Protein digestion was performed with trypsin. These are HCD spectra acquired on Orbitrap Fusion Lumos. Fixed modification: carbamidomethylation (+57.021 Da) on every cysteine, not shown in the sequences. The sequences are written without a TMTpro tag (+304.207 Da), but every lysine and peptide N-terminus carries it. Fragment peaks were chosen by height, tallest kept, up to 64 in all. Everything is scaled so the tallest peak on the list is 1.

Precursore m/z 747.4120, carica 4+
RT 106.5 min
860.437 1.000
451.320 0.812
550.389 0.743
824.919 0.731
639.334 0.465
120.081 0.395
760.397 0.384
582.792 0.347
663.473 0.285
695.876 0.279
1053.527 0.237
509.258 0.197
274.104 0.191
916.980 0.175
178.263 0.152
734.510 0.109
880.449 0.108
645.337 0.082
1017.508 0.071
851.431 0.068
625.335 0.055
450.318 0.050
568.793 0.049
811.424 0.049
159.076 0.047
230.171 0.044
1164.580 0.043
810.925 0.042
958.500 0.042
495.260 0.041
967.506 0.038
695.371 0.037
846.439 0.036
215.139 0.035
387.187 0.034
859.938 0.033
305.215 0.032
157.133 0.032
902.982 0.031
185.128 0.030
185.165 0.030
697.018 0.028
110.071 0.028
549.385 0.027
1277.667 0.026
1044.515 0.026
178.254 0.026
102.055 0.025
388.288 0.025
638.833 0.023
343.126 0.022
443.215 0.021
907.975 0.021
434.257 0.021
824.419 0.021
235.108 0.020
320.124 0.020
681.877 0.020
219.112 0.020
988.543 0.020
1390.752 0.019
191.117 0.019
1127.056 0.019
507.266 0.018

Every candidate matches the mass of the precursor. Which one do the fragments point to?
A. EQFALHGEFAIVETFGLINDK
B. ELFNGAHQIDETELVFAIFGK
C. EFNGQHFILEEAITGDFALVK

The answer is C, EFNGQHFILEEAITGDFALVK. Counting the matched b and y ions gives 2 for A, 2 for B and 22 for C.

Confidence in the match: 99%
Peak annotations: 102.055 (imm E), 110.071 (imm H), 120.081 (imm F), 157.133 (internal-AI-CO), 159.076 (internal-TG), 185.128 (internal-AI), 191.117 (internal-FA-CO), 215.139 (internal-IT), 219.112 (internal-FA), 274.104 (internal-TGD), 305.215 (tag ion), 320.124 (internal-GDF), 387.187 (internal-ITGD), 434.257 (b1), 443.215 (internal-LEEA), 451.320 (y1), 509.258 (b6++), 550.389 (y2), 582.792 (b7++), 639.334 (b8++), 663.473 (y3), 695.371 (b3), 695.876 (b9++), 734.510 (y4), 760.397 (b10++), 824.919 (b11++), 851.431 (b12-H2O++), 860.437 (b12++), 880.449 (b5), 907.975 (b13-H2O++), 916.980 (b13++), 958.500 (b14-H2O++), 967.506 (b14++), 1017.508 (b6), 1044.515 (b16-H2O++), 1053.527 (b16++), 1127.056 (b17++), 1164.580 (b7), 1277.667 (b8), 1390.752 (b9)